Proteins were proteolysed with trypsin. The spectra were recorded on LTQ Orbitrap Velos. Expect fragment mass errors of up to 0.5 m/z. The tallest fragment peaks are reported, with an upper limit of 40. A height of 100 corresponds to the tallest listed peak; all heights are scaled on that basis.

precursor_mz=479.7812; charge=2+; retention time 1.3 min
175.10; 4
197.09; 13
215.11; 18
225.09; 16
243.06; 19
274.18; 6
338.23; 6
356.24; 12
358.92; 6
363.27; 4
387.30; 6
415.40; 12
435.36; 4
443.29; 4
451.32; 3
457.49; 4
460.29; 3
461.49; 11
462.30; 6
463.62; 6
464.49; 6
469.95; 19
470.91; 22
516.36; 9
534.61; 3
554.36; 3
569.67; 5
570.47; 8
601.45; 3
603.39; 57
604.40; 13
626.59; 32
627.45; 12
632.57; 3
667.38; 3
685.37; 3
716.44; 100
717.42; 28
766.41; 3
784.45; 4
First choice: (+42.01)-SILSELVR
Estimated confidence: 80%
Not ruled out: none found
Peak assignments: 175.10 y(1)+, 215.11 a(2)+, 225.09 b(2)-H2O+, 243.06 b(2)+, 274.18 y(2)+, 338.23 b(3)-H2O+, 356.24 b(3)+, 358.92 y(6)++, 387.30 y(3)+, 415.40 y(7)++, 443.29 b(4)+, 470.91 precursor-H2O++, 516.36 y(4)+, 554.36 b(5)-H2O+, 603.39 y(5)+, 604.40 y(5)+ 13C, 667.38 b(6)-H2O+, 685.37 b(6)+, 716.44 y(6)+, 717.42 y(6)+ 13C, 766.41 b(7)-H2O+, 784.45 b(7)+